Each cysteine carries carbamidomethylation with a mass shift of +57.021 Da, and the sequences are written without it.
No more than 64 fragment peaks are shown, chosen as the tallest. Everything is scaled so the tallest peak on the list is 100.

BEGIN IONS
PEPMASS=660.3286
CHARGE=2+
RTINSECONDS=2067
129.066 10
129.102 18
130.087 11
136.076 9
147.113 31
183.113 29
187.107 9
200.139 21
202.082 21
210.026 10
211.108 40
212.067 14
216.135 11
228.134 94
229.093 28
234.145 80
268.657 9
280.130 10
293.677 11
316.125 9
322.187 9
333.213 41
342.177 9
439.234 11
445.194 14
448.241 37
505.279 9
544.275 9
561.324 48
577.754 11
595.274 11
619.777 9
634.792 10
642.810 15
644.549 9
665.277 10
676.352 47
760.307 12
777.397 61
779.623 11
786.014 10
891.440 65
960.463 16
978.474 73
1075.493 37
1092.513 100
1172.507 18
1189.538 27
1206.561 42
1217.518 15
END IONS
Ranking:
#1 INNSNTDLDVSK (99%)
Mods: none
Elemental formula: C53H90N16O23
Theoretical neutral mass: 1318.6365 Da
Error: +4.7 ppm
Matched intensity: 79%
Cleavages seen: 11 of 11
Protein: Zinc finger protein 521-like (LOC113508877, A0A7E5X3M9)
Taxon: Trichoplusia ni
Residues the ladder does not order: none
Labelled peaks: y(1) 147.11; y(2) 234.15; y(3) 333.21; y(4) 448.24; y(5) 561.32; y(6) 676.35; y(7) 777.40; y(8) 891.44; y(9) 978.47; y(10) 1092.51; y(11) 1206.56; b(2) 228.13; b(3) 342.18; y(1)-18 129.10; y(1)-17 130.09; y(2)-18 216.14; y(9)-18 960.46; y(10)-17 1075.49; y(11)-17 1189.54; y(11)-17^2 595.27; b(2)-17 211.11; a(2) 200.14; int. VS 187.11; int. NS 202.08; int. NN 229.09; int. NNS 316.13; int. TDLD 445.19

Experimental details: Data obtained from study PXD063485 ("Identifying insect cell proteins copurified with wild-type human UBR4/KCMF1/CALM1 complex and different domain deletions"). Organism of origin: Trichoplusia ni. Peptides were produced with trypsin as the protease. Instrument: Orbitrap Exploris 480; fragmentation: HCD.